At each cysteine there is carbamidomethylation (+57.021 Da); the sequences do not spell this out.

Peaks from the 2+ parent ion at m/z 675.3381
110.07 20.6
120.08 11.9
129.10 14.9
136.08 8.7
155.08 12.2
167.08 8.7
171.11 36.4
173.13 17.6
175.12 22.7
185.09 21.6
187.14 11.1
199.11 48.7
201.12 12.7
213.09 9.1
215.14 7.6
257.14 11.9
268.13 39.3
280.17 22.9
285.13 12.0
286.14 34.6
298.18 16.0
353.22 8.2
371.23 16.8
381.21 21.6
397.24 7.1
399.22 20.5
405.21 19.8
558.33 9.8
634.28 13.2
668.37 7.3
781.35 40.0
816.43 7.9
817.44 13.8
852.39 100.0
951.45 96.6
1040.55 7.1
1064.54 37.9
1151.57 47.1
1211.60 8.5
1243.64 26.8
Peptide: TPSIVAFNDTER
Confidence: confident, 99%
Bond coverage: 8 of 11
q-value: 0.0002
From protein: Hsp70-like protein (BJF96_g302, A0A2J8E5I6)
Location: 39-50
Taxon: Verticillium dahliae
Specificity: one end was not made by the enzyme
Order taken from the database: T1-P2, N8-D9, T10-E11
Annotation: y7+ = 852.39, y8+ = 951.45, b2+ = 199.11, y10+ = 1151.57, y6+ = 781.35, b3-H2O+ = 268.13, y9+ = 1064.54, a2+ = 171.11, b3+ = 286.14, internal-PSI-H2O = 280.17, y1+ = 175.12, b4-H2O+ = 381.21, internal-PS = 185.09, b4+ = 399.22, y3+ = 405.21, internal-SI-CO = 173.13, a4+ = 371.23, internal-PSI = 298.18, y5+ = 634.28, internal-SI = 201.12, immonium F = 120.08, internal-PS-H2O = 167.08, internal-PSIV = 397.24

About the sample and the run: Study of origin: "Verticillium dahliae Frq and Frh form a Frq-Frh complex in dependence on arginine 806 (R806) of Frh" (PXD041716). This sample is of Verticillium dahliae JR2 origin. Conditions of this sample: strain: JR2; material: mycelium; medium: simulated xylem medium; time: 2 days; extract: GFP pull-down eluate. The proteins had been digested by trypsin. Analysis was carried out on Q Exactive HF. Charge deconvolution was applied to those fragments whose charge was readable.